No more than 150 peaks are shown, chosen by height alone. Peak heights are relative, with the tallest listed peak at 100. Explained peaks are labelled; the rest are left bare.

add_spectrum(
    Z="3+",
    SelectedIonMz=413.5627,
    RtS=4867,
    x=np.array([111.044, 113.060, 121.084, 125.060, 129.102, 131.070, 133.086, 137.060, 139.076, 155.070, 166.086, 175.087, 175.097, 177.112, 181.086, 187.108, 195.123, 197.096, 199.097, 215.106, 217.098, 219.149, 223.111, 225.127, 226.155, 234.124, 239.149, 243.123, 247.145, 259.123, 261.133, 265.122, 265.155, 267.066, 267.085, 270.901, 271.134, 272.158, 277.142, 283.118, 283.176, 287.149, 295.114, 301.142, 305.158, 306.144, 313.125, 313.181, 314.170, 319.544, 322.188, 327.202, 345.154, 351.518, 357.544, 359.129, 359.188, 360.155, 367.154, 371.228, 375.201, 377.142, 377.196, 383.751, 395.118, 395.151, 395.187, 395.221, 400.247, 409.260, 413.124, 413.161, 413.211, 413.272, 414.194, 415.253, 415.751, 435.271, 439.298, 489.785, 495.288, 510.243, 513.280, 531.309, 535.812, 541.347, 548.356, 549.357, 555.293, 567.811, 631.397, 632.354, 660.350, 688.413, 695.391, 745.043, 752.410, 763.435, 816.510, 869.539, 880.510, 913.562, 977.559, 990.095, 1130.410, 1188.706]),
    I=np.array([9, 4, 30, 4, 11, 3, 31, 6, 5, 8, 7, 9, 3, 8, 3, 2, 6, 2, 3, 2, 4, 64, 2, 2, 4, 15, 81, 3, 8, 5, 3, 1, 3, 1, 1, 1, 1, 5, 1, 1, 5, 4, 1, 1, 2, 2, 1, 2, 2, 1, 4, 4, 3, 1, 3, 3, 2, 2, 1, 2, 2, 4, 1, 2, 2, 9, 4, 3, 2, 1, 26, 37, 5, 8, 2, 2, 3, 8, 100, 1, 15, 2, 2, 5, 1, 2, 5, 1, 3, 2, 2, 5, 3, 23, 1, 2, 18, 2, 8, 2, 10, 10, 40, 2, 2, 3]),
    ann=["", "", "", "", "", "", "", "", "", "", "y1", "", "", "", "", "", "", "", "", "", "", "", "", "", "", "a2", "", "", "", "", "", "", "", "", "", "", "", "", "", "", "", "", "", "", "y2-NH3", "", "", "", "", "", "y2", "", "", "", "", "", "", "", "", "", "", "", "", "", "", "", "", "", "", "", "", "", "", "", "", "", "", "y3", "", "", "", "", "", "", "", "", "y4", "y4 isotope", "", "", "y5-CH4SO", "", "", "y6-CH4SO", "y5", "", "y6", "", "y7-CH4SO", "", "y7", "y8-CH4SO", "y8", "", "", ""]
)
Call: NFPKGM[Oxidation]LLRF (prob. 0.99)
Modifications: oxidation on M6; Elemental formula: C58H91N15O13S; Mass error: +1.7 ppm; Explained intensity: 19%; Cleavages seen: 8 of 9; From protein: Eukaryotic translation initiation factor 4 gamma 2 (EIF4G2, P78344); Taxon: Homo sapiens; Precursor neutral mass: 1237.666 Da; Residues whose order the peaks leave open: N1-F2

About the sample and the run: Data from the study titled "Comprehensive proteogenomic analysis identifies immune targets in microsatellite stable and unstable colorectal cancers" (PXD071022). Organism(s): Homo sapiens. Sample conditions: material: primary tumor tissue (sigmoid colon); clinical group: colon adenocarcinoma; extract: HLA class I peptides (W6/32 immunoprecipitation). Sample preparation did not include digestion with a protease. Spectra from Orbitrap Ascend.